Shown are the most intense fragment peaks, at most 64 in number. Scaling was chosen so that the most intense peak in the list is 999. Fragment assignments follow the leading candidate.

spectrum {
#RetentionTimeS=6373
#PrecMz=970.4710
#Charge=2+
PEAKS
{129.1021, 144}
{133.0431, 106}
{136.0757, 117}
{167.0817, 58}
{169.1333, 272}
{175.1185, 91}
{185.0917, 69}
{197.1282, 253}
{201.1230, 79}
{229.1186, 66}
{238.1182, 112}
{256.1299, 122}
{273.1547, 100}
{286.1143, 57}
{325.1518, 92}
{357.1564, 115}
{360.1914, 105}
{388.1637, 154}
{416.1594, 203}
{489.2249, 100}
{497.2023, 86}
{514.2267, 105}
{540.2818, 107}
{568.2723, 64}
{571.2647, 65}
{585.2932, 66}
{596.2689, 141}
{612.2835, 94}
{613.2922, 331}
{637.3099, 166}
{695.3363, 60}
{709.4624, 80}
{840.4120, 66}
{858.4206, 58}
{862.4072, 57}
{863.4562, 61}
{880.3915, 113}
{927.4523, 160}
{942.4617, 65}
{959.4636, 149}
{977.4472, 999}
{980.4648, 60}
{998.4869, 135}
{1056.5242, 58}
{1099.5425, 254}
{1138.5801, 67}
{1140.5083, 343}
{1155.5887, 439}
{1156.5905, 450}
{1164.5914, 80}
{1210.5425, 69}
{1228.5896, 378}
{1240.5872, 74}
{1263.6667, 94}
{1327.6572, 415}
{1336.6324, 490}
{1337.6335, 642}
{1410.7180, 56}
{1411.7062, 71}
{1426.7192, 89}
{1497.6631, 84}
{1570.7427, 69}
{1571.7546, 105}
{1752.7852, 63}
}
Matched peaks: 540.28 [y_4], 840.41 [y_7 +SNV], 927.45 [y_8 +S], 998.49 [y_9 +A], 1099.54 [y_10 +T], 1228.59 [y_11 +E], 1327.66 [y_12 +V], 1426.72 [y_13 +V], 229.12 [b_2 +DL], 514.23 [b_5 +NGN], 613.29 [b_6 +V], 942.46 [b_9 +VET], 129.10 [y_1-H2O], 863.46 [y_8-CH4SO], 1164.59 [y_11-CH4SO], 325.15 [b_3-H2O], 497.20 [b_5-NH3], 596.27 [b_6-NH3], 695.34 [b_7-NH3], 201.12 [a_2], 585.29 [a_6], 286.11 [int(NGN)]
Match: DLNGNVVETASSNVFM(+15.99)VK (high, 99%)
Molecular formula: C82H134N22O30S; Error: -4.2 ppm; Share of listed intensity explained: 30%; Cleavages seen: 9 of 17; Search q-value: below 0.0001; Precursor neutral mass: 1938.927 Da

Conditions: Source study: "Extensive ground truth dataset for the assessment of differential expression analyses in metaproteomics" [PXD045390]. Proteolysis was carried out with trypsin. Run on Orbitrap Exploris 480, fragmented with HCD.